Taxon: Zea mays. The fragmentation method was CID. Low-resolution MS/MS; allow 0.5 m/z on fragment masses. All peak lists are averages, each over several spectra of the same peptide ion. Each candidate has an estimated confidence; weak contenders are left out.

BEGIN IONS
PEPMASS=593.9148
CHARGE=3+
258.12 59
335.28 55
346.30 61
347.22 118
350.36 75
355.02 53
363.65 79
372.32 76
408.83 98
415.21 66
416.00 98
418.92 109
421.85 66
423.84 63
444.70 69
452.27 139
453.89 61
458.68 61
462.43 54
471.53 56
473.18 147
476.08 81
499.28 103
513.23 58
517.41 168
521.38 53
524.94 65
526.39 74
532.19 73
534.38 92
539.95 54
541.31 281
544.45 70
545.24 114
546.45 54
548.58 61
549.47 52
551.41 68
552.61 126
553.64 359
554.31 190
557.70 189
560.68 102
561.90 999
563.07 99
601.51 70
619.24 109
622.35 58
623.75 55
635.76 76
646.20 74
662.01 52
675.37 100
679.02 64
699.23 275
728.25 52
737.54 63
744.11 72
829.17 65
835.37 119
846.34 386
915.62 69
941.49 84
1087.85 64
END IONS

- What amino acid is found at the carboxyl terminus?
  That is arginine (R).

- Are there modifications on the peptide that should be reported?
  Yes. Mods: a TMT 6/10/11-plex tag on the N-terminus, carbamidomethylation on C6, oxidation on M8 and carbamidomethylation on C9.

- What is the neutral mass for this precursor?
  With 1.00728 as the proton mass, (m/z − 1.00728) × 3 = 1778.723 Da.

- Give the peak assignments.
  846.34 -> y6, 553.64 -> y8++, 541.31 -> b8++, 699.23 -> y5, 517.41 -> b3, 473.18 -> y7++, 452.27 -> y3, 835.37 -> b6, 499.28 -> b3-H2O, 675.37 -> b5, 423.84 -> y6++

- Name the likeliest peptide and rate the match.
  {"(+229.16)-DGDASC(+57.02)VM(+15.99)C(+57.02)SYNR": "99%"}

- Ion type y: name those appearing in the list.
  y3, y5, y6, y7 and y8.

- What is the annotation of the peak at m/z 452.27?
  The annotation at m/z 452.27 is y3, which stands for the last 3 residues (YNR), charge 1+.

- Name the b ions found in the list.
  b3, b5, b6 and b8.